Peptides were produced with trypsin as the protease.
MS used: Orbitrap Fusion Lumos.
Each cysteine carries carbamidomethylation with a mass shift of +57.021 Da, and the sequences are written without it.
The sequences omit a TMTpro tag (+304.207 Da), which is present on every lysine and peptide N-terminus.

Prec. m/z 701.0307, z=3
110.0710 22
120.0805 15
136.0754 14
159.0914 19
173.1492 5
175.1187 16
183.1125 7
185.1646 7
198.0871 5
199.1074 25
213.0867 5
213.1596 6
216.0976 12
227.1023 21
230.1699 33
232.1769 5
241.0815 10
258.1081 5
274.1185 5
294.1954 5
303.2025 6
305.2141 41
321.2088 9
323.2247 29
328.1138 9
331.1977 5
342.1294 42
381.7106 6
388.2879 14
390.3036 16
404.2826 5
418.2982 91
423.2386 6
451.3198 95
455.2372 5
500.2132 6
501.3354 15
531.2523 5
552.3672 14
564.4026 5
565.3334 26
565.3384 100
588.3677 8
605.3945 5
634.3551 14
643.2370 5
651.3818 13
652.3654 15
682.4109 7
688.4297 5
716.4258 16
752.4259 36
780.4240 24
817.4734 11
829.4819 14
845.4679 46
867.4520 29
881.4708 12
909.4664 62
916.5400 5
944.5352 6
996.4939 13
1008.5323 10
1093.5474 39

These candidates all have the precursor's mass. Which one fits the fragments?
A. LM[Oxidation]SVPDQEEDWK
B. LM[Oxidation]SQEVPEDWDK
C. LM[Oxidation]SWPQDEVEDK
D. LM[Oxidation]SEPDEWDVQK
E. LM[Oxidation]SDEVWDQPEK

Choice B (LM[Oxidation]SQEVPEDWDK). The b and y ion matches total 6 for A, 11 for B, 4 for C, 4 for D and 4 for E.

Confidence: confident, 99%
Ion assignments: 451.3198 y1, 418.2982 b1, 909.4664 b5, 845.4679 b5-CH4SO, 342.1294 int(PED), 305.2141 intact tag, 1093.5474 y6, 752.4259 y3, 867.4520 y4, 565.3334 b2, 199.1074 int(PE-CO), 780.4240 b4, 227.1023 int(PE), 159.0914 W immonium, 390.3036 a1, 716.4258 b4-CH4SO, 652.3654 b3, 501.3354 b2-CH4SO, 634.3551 b3-H2O, 996.4939 y5, 216.0976 int(SQ), 881.4708 a5, 1008.5323 b6, 588.3677 b3-CH4SO, 944.5352 b6-CH4SO, 643.2370 int(PEDWD), 258.1081 int(QE), 198.0871 int(SQ-H2O)